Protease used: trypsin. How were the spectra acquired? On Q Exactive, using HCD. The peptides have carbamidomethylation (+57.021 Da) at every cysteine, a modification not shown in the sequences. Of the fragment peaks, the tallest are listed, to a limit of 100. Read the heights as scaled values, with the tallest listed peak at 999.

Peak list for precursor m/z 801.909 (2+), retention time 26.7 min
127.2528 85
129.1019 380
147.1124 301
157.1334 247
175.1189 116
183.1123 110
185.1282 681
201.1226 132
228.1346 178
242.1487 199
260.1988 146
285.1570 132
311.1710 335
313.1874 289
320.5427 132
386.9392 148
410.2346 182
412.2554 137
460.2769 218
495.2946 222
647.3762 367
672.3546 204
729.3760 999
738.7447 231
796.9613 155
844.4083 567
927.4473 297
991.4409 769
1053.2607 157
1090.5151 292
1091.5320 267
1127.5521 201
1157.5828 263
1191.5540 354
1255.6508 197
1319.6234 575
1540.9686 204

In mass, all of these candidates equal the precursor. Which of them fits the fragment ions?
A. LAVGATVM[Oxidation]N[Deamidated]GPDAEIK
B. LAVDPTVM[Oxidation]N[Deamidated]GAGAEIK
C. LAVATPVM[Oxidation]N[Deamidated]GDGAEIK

Option A, LAVGATVM[Oxidation]N[Deamidated]GPDAEIK. Count the b and y ions that match: 12 for A, 5 for B and 5 for C.

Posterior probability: 99%
Assignments:
147.1124  y1
260.1988  y2
460.2769  y4
672.3546  y6
729.3760  y7
844.4083  y8
991.4409  y9
1090.5151  y10
1191.5540  y11
1319.6234  y13
185.1282  b2
412.2554  b5
129.1019  y1-H2O
927.4473  y9-CH4SO
1127.5521  y11-CH4SO
495.2946  b6-H2O
157.1334  a2
183.1123  int(TV-H2O)
201.1226  int(TV)
228.1346  int(AVG)